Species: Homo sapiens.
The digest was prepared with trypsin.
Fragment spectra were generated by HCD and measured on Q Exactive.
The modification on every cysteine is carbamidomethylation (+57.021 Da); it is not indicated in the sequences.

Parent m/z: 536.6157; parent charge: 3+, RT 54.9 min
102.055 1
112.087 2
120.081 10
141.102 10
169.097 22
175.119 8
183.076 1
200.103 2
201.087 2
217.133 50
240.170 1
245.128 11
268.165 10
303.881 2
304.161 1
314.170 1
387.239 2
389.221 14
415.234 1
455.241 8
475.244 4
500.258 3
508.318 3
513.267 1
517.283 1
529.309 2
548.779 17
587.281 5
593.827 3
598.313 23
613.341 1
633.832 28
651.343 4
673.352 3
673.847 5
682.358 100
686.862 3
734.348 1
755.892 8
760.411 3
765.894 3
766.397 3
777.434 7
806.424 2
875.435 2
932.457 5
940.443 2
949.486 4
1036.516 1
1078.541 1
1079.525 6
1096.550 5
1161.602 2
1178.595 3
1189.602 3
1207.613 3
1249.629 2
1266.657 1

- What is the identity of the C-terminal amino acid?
  It is arginine (R).

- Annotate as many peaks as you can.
  175.119 -> y1 +R, 304.161 -> y2 +E, 517.283 -> y4 +GR, 777.434 -> y6 +FL, 389.221 -> y6^2, 949.486 -> y8 +GD, 475.244 -> y8^2, 1096.550 -> y9 +F, 548.779 -> y9^2, 598.313 -> y10^2 +V, 1266.657 -> y11 +A, 633.832 -> y11^2, 682.358 -> y12^2 +P, 455.241 -> y12^3, 755.892 -> y13^2 +F, 245.128 -> b2 +PF, 500.258 -> y4-17, 613.341 -> y5-17, 760.411 -> y6-17, 875.435 -> y7-17, 932.457 -> y8-17, 1078.541 -> y9-18, 1079.525 -> y9-17, 1178.595 -> y10-17, 1249.629 -> y11-17, 673.352 -> y12-18^2, 673.847 -> y12-17^2, 217.133 -> a2, 141.102 -> int. PA-28, 169.097 -> int. PA, 268.165 -> int. PAV, 415.234 -> int. FPAV, 587.281 -> int. PAVFGD, 102.055 -> imm(E), 112.087 -> imm(R-17), 120.081 -> imm(F)

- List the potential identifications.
  PFPAVFGDFLGRER (prob. 99%)